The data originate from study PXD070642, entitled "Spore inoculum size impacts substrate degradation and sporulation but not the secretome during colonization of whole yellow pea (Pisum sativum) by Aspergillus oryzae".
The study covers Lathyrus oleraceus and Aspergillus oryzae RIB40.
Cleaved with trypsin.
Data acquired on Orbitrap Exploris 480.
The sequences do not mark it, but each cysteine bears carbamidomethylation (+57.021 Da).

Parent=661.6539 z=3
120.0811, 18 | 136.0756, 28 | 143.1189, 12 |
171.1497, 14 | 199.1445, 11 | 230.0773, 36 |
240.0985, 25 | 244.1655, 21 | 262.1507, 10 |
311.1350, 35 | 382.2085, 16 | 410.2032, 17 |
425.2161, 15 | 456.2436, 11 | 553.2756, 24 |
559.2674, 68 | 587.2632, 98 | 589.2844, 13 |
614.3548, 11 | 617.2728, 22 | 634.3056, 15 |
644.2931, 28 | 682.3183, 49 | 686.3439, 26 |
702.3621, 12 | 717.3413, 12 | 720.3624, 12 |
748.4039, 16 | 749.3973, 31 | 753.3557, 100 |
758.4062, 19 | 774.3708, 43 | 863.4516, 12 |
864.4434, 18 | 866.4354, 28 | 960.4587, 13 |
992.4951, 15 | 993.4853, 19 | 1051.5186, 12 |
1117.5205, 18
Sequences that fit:
  VVQEYTPDGGALAEQYSR (99%)
Modifications: none | Formula: C86H131N23O31 | Precursor error: +0.9 ppm | Share of listed intensity explained: 37% | Cleavages seen: 10 of 17 | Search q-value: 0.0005 | Protein match: glucan 1,4-alpha-glucosidase (AO090003000321, Q2ULP9) | Protein positions: 414-431 | Precursor neutral mass: 1981.940 Da | Order not fixed by the main ion series: Q3-E4, Y5-T6, P7-D8, G9-A11, S17-R18
Ions assigned: 262.1507 -> y2 +SR, 425.2161 -> y3 +Y, 553.2756 -> y4 +Q, 682.3183 -> y5 +E, 753.3557 -> y6 +A, 866.4354 -> y7 +L, 1051.5186 -> y10 +GGA, 199.1445 -> b2 +VV, 456.2436 -> b4 +QE, 720.3624 -> b6 +YT, 1117.5205 -> b11, 171.1497 -> a2, 230.0773 -> internal DGG, 136.0756 -> imm(Y)